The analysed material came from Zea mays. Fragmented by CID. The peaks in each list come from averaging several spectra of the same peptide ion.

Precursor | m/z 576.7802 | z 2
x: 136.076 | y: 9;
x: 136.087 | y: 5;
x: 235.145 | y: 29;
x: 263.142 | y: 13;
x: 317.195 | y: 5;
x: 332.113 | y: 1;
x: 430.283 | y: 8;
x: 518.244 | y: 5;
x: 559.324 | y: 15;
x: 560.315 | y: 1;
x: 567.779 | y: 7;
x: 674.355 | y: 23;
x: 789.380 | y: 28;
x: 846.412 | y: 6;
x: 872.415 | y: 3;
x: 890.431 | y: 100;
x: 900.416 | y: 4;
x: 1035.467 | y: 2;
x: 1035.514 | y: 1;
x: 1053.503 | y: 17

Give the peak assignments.
y3: 317.195
y4: 430.283
y5: 559.324
y6: 674.355
y7: 789.380
y8: 890.431
y9: 1053.503
b2: 263.142
y8-18: 872.415
y9-18^2: 518.244
a2: 235.145
p-18^2: 567.779
internal TDD: 332.113
imm. Y: 136.076

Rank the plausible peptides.
VYTDDEIAAR [0.99]

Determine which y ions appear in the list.
y3, y4, y5, y6, y7, y8 and y9.

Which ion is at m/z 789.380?
m/z 789.380 is due to y7, that is, the last 7 residues (DDEIAAR), charge 1+.

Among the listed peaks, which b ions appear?
b2.

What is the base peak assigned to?
The ion y8 accounts for m/z 890.431: the last 8 residues (TDDEIAAR), charge 1+.